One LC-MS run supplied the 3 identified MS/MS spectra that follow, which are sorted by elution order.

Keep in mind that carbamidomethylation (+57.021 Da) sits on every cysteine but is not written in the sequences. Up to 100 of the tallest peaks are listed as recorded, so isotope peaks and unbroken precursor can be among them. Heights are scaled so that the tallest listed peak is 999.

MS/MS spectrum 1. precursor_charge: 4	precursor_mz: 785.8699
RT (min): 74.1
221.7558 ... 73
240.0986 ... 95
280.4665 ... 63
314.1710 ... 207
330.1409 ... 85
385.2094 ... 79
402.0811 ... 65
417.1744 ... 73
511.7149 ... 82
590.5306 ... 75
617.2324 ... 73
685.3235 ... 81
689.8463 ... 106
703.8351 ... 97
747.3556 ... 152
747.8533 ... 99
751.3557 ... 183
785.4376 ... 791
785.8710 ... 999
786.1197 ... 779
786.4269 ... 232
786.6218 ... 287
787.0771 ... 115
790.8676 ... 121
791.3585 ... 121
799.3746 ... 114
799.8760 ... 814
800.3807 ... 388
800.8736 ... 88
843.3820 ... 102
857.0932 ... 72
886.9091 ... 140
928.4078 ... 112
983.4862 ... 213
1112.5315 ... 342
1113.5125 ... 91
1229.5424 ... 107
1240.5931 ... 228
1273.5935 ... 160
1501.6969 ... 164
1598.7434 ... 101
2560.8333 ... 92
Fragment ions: 314.17 is b3, 330.14 is y3, 385.21 is b4, 417.17 is y4, 751.36 is y14^2+, 785.87 is parent^4+, 786.12 is parent^4+ isotope, 790.87 is y15-18^2+, 791.36 is y15-17^2+, 799.88 is y15^2+, 800.38 is y15^2+ isotope, 843.38 is y16^2+, 886.91 is y17^2+, 983.49 is b9, 1112.53 is b10, 1240.59 is b11, 1273.59 is y12, 1501.70 is y14, 1598.74 is y15
Candidates, best first:
  ALEAAQRNEEQQSSPPMGQTLKEEASHSS (strong)
Precursor mass error: +0.9 ppm
Measured neutral mass: 3139.450 Da

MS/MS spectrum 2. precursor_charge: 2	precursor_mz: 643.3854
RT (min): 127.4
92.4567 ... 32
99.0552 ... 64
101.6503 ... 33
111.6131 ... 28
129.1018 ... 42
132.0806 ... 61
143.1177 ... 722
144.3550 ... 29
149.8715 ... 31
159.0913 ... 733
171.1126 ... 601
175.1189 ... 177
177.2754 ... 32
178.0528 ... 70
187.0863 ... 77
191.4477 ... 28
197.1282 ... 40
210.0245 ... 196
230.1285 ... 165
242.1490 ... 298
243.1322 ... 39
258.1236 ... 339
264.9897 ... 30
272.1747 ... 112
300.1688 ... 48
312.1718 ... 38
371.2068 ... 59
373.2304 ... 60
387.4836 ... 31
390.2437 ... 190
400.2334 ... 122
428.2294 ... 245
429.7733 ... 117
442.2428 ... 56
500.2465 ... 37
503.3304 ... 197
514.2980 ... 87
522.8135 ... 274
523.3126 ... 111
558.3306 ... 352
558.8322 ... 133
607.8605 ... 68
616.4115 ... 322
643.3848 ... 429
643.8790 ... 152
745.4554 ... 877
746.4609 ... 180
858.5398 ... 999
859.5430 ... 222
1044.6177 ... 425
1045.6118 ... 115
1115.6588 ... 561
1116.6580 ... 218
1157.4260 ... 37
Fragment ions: 143.12 is a2, 159.09 is imm(W), 171.11 is b2, 175.12 is y1, 230.13 is internal AW-28, 242.15 is b3, 243.13 is internal IE, 258.12 is internal AW, 272.17 is internal WI-28, 300.17 is internal WI, 371.21 is internal AWI, 373.23 is y6^2+, 390.24 is y3, 400.23 is a4, 428.23 is b4, 429.77 is y7^2+, 500.25 is internal AWIE, 503.33 is y4, 514.30 is y8-17^2+, 522.81 is y8^2+, 523.31 is y8^2+ isotope, 558.33 is y9^2+, 558.83 is y9^2+ isotope, 607.86 is y10^2+, 616.41 is y5, 643.38 is parent^2+, 745.46 is y6, 746.46 is y6 isotope, 858.54 is y7, 859.54 is y7 isotope, 1044.62 is y8, 1045.61 is y8 isotope, 1115.66 is y9, 1116.66 is y9 isotope
Candidates, best first:
  AVAWIELLSKR (very strong)
Precursor mass error: +0.7 ppm
Measured neutral mass: 1284.756 Da

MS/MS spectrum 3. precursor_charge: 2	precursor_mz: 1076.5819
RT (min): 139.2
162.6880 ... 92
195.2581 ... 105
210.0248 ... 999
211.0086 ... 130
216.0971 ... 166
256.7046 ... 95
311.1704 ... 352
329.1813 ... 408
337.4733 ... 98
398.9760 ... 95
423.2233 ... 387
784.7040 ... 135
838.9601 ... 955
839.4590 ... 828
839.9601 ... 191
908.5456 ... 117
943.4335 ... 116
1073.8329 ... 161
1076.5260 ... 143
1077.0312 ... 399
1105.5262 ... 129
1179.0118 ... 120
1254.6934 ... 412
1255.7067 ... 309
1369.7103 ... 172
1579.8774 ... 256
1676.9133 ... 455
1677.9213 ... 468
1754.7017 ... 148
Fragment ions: 216.10 is b2, 311.17 is b3-18, 329.18 is b3, 423.22 is internal PPID, 838.96 is y16^2+, 839.46 is y16^2+ isotope, 839.96 is y16^2+ 2nd isotope, 1254.69 is y12, 1255.71 is y12 isotope, 1369.71 is y13, 1579.88 is y15, 1676.91 is y16, 1677.92 is y16 isotope
Candidates, best first:
  QSIFPPIDPDSPLALALETK (strong)
Precursor mass error: +1.4 ppm
Measured neutral mass: 2151.149 Da

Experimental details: The study's record names Leishmania tarentolae and Trypanosoma cruzi cruzi. Cryo-EM study of mitoribosomes purified from the kinetoplastid parasites Leishmania tarentolae and Trypanosoma cruzi. Proteomics of the purified mitoribosome samples identifies their protein composition. The two species are analysed separately, without a treatment comparison. enzyme=trypsin. The measurements were made on Q Exactive.